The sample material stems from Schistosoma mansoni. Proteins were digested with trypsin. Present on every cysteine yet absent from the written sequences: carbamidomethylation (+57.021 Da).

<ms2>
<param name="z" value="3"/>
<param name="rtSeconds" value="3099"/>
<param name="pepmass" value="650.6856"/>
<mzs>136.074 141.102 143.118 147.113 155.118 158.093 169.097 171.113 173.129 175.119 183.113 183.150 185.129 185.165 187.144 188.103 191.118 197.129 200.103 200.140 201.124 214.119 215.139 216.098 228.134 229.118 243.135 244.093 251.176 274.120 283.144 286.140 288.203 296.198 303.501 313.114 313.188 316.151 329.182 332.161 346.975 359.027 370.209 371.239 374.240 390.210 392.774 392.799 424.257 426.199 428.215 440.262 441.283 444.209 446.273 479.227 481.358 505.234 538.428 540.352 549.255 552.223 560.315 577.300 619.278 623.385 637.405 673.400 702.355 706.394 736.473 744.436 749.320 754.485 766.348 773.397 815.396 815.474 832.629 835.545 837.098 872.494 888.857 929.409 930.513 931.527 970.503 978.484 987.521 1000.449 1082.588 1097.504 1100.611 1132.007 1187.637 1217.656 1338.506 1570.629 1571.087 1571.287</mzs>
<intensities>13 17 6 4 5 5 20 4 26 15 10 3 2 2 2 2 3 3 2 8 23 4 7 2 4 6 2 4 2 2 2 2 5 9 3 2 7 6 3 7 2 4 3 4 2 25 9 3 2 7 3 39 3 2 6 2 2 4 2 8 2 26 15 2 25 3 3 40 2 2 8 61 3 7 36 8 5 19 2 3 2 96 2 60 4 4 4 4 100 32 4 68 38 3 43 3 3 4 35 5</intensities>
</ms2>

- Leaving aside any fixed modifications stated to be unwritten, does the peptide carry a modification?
  The answer is no.

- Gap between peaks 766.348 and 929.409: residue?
  Observed difference: 163.061. Matching residue: tyrosine (Y). Residue mass: 163.063.

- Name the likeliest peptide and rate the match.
  VKNVVITVPAYFNDSQR
Confidence: 99%

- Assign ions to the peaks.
  175.119 y1, 390.210 y3, 505.234 y4, 619.278 y5, 766.348 y6, 929.409 y7, 1000.449 y8, 1097.504 y9, 549.255 y9++, 441.283 b4, 540.352 b5, 754.485 b7, 158.093 y1-NH3, 749.320 y6-NH3, 424.257 b4-NH3, 736.473 b7-H2O, 835.545 b8-H2O, 313.188 NVV internal, 332.161 PAY internal, 479.227 PAYF internal, 136.074 imm. Y

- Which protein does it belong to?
  Putative heat shock protein 70 (Hsp70) (A0A3Q0KK62), residues 163 to 179.

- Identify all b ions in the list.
  b4, b5 and b7.

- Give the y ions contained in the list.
  y1, y3, y4, y5, y6, y7, y8 and y9.